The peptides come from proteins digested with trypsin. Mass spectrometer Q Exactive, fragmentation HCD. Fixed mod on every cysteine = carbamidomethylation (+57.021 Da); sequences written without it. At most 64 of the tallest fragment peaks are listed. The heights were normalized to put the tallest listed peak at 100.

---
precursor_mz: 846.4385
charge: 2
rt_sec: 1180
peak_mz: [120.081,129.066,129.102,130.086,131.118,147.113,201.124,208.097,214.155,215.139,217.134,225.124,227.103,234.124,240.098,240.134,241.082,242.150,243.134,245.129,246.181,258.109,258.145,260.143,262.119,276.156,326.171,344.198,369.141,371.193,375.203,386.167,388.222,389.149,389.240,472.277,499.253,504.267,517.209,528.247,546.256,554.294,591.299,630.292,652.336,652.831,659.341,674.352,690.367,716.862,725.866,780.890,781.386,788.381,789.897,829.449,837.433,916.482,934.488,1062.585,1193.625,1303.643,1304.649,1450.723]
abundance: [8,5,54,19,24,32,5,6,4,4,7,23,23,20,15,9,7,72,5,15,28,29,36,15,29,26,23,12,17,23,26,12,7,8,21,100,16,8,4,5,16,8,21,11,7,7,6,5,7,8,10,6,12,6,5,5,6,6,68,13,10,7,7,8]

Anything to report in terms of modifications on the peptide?
No, none to report.

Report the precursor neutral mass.
M = (m/z − 1.00728) × 2 = 1690.862 Da.

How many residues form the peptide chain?
It has 14 residues.

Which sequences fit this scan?
  IQEQMKPFVSDIEK: 99%

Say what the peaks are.
120.081 → imm(F)
129.102 → y1-H2O
130.086 → y1-NH3
147.113 → y1
214.155 → a2
215.139 → internal IE-CO
217.134 → internal PF-CO
225.124 → b2-NH3
240.098 → internal QE-H2O
242.150 → b2
243.134 → internal IE
245.129 → internal PF
258.109 → internal QE
258.145 → y2-H2O
260.143 → internal MK
276.156 → y2
344.198 → internal PFV
371.193 → b3
386.167 → internal QEQ
389.149 → internal EQM
389.240 → y3
499.253 → b4
504.267 → y4
517.209 → internal QEQM
546.256 → internal PFVSD
591.299 → y5
630.292 → b5
652.336 → y11-H2O(2+)
652.831 → y11-NH3(2+)
659.341 → internal PFVSDI
690.367 → y6
716.862 → y12-H2O(2+)
725.866 → y12(2+)
780.890 → y13-H2O(2+)
781.386 → y13-NH3(2+)
789.897 → y13(2+)
837.433 → y7
916.482 → y8-H2O
934.488 → y8
1062.585 → y9
1193.625 → y10
1303.643 → b11
1304.649 → y11-NH3
1450.723 → y12

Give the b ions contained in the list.
b2, b3, b4, b5 and b11.

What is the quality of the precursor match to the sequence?
Calculation gives m/z 846.4373, hence an error of +1.4 ppm.

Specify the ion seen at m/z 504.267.
That's y4 at m/z 504.267, in other words the last 4 residues (DIEK), charge 1+.